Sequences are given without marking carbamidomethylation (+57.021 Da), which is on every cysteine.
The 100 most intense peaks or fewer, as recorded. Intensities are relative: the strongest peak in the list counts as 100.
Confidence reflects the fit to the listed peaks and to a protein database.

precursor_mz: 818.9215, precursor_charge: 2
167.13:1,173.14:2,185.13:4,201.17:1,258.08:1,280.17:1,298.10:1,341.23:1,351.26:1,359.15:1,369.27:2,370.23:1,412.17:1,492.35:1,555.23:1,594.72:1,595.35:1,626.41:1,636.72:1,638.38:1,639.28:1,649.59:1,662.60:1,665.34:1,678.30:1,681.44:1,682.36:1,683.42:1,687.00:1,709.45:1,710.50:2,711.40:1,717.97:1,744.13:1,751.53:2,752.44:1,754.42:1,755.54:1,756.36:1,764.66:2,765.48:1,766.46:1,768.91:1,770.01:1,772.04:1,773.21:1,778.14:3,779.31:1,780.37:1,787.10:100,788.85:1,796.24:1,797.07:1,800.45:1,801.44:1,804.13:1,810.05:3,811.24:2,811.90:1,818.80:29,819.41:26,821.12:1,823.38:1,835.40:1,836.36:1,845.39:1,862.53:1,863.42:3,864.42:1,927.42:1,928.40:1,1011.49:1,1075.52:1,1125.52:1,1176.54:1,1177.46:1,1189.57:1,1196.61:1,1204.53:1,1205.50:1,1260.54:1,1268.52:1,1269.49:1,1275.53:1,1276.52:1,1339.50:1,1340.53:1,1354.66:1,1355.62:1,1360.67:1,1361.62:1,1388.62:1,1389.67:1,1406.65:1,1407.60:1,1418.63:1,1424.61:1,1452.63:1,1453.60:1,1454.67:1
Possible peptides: no confident match
Observed mass: 1635.828 Da

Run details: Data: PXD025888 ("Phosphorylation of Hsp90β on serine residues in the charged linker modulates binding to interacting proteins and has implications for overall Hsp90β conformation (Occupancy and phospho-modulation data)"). Species of origin: Homo sapiens. Note that the instrument was Orbitrap Fusion. Fragment m/z values are accurate only to about 0.5.